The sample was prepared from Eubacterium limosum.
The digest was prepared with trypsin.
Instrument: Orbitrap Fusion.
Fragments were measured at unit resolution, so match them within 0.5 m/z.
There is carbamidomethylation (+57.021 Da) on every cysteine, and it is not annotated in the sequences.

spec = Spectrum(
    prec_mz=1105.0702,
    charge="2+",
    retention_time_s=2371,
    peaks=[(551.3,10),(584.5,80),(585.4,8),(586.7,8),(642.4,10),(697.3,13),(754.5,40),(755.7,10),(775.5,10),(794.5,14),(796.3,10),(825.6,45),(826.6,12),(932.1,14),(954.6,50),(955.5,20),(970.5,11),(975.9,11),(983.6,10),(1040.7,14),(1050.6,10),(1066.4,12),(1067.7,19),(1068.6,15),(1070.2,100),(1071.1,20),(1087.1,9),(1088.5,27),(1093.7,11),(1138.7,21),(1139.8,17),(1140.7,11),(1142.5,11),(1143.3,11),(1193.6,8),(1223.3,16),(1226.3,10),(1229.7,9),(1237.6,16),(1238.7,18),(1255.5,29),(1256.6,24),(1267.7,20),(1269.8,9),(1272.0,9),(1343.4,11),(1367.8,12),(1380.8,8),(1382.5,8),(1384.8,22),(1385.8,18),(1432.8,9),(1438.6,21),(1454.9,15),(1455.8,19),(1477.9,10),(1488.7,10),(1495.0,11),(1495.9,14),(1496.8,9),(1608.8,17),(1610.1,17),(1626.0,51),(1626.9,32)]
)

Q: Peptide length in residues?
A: Residue count: 20.

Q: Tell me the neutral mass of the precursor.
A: 2208.126 Da = 2 × (m/z − 1.00728).

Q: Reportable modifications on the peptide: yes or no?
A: Nope.

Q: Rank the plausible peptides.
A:
1. DELNNENLEALEAGLPNLLK 99%

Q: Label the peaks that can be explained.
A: 584.5 = y(5) | 754.5 = y(7) +GL | 825.6 = y(8) +A | 954.6 = y(9) +E | 1067.7 = y(10) +L | 1138.7 = y(11) +A | 1267.7 = y(12) +E | 1380.8 = y(13) +L | 1495.0 = y(14) +N | 1142.5 = b(10) | 1255.5 = b(11) +L | 1384.8 = b(12) +E | 1455.8 = b(13) +A | 1626.0 = b(15) +GL | 1477.9 = y(14)-17 | 1237.6 = b(11)-18 | 1238.7 = b(11)-17 | 1438.6 = b(13)-17 | 1608.8 = b(15)-17 | 697.3 = b(6)-18 or y(6) | 585.4 = y(5) M+1 | 755.7 = y(7) M+1 | 826.6 = y(8) M+1 | 955.5 = y(9) M+1 | 1068.6 = y(10) M+1 | 1139.8 = y(11) M+1 | 1256.6 = b(11) M+1 | 1385.8 = b(12) M+1 | 1626.9 = b(15) M+1

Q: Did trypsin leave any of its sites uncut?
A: No missed cleavages.